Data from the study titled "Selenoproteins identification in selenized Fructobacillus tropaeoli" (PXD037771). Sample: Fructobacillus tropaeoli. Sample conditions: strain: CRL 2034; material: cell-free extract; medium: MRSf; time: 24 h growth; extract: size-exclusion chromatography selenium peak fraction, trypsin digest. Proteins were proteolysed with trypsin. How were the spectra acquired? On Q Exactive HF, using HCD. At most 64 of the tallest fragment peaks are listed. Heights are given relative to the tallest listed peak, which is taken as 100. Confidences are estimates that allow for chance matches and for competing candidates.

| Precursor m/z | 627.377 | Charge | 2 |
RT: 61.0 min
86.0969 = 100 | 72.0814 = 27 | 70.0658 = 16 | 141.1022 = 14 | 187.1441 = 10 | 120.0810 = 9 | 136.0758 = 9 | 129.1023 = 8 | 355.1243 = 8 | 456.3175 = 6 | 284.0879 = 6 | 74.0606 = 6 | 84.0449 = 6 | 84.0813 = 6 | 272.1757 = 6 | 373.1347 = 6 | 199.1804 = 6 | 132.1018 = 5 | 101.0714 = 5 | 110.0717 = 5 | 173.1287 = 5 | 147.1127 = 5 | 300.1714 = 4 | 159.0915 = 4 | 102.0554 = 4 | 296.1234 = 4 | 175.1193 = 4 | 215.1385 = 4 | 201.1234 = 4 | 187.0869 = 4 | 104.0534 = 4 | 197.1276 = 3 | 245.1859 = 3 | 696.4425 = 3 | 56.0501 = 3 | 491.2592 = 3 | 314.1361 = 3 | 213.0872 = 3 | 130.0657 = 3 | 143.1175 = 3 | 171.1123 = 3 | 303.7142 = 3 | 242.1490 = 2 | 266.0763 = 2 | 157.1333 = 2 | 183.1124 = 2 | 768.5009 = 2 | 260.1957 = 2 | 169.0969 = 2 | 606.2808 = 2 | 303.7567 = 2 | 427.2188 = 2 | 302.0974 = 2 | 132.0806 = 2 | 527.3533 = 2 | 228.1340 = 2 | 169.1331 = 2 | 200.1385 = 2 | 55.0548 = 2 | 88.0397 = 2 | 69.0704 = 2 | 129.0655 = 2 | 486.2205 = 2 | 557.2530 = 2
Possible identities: no peptide assigned
Precursor neutral mass: 1252.739 Da